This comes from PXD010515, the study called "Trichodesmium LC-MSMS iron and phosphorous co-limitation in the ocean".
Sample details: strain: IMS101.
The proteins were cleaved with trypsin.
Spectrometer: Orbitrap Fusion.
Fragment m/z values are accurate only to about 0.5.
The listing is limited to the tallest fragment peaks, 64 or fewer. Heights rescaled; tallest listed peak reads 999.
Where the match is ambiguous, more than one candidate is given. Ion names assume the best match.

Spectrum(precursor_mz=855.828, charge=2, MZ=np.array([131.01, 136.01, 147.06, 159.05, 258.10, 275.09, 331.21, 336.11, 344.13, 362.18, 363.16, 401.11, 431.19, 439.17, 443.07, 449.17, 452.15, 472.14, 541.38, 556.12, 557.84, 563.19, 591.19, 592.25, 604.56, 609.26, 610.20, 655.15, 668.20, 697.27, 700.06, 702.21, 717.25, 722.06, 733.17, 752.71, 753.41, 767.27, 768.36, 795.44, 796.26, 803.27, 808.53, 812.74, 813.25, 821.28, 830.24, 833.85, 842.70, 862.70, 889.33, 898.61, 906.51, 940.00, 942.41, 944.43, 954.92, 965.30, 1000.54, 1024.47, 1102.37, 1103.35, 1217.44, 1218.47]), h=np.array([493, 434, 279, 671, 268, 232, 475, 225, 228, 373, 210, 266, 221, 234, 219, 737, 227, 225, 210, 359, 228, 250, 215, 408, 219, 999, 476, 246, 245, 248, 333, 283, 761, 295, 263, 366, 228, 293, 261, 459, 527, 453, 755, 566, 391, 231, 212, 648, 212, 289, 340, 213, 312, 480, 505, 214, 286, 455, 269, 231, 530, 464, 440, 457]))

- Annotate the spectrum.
  y(5) or b(6) = 609.26, y(4) = 449.17, y(8) or b(9) = 1102.37, y(7) = 942.41, a(2) = 131.01, b(4) = 331.21, y(6) = 795.44, y(9) = 1217.44, immonium Y = 136.01, y(3) = 362.18, y(1) = 147.06, y(2)-NH3 = 258.10, y(2) = 275.09, y(3)-H2O = 344.13, y(4)-H2O = 431.19, b(6)-H2O or y(5)-H2O = 591.19

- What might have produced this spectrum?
  SAGDYDC[Carbamidomethyl]FWC[Carbamidomethyl]SSQK
Confidence in the match: 99%
Not ruled out: none

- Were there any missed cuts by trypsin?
  There are none.

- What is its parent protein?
  Glycosyl transferase, family 2 (Tery_1492, Q115P5), residues 1170 to 1183.

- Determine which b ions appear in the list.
  b4.

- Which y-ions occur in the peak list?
  y1, y2, y3, y4, y6, y7 and y9.